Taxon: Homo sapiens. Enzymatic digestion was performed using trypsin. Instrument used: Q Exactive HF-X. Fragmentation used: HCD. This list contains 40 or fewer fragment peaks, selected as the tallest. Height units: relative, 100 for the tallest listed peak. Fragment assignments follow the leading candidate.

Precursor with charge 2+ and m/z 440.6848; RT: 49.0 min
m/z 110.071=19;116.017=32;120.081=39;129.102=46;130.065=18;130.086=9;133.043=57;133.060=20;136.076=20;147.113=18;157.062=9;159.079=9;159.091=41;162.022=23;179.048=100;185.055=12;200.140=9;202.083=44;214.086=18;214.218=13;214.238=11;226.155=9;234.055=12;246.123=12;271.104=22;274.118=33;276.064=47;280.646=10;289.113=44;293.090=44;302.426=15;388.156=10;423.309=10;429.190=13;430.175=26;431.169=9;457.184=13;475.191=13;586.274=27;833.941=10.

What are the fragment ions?
y1 +C(+57.02) at 179.048, y2 +N at 293.090, b2 +SN at 202.083, b3 +S at 289.113, b4 +W at 475.191, y2-NH3 at 276.064, b2-NH3 at 185.055, b3-H2O at 271.104, b4-H2O at 457.184, int. SW-CO at 246.123, int. SW at 274.118, imm(C(cam)) at 133.043, imm(W) at 159.091

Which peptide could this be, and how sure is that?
{"SNSWLNC(+57.02)": "99%"}

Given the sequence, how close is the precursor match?
With a calculated m/z of 440.6845, the error comes to +0.6 ppm.

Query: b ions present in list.
b2, b3 and b4.

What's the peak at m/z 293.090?
The annotation at m/z 293.090 is y2, which stands for the last 2 residues (NC), charge 1+.

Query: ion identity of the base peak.
The peak at m/z 179.048 belongs to y1, i.e. the last residue (C), charge 1+.